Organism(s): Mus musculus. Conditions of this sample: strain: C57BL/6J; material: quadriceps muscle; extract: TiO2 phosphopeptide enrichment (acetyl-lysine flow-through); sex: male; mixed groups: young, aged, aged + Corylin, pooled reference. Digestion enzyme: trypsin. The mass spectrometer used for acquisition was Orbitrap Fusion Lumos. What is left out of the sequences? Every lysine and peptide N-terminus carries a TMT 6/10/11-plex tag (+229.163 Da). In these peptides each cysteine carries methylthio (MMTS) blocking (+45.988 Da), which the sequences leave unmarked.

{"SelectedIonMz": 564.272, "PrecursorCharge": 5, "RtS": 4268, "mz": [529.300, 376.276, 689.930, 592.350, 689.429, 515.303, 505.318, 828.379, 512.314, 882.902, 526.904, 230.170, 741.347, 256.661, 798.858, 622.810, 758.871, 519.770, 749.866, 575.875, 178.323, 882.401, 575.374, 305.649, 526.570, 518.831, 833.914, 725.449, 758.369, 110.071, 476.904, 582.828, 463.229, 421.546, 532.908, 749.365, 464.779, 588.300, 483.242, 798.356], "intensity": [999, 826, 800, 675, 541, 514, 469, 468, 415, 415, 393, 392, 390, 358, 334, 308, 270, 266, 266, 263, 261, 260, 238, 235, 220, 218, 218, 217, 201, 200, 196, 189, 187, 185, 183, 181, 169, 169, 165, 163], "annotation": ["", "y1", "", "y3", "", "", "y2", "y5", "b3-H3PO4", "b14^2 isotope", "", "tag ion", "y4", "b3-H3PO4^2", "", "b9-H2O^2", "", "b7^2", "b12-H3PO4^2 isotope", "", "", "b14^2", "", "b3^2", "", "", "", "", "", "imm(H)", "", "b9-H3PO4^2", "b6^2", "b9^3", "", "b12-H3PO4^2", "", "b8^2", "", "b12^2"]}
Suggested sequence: RGS[Phospho]PAFLHSPSCPAIISCSEK - near certain, 99%
Mods: phosphorylation on S3
Theoretical neutral mass: 2816.3289 Da
Share of listed intensity explained: 52%
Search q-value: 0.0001
Protein's organism: Mus musculus
Precursor neutral mass: 2816.324 Da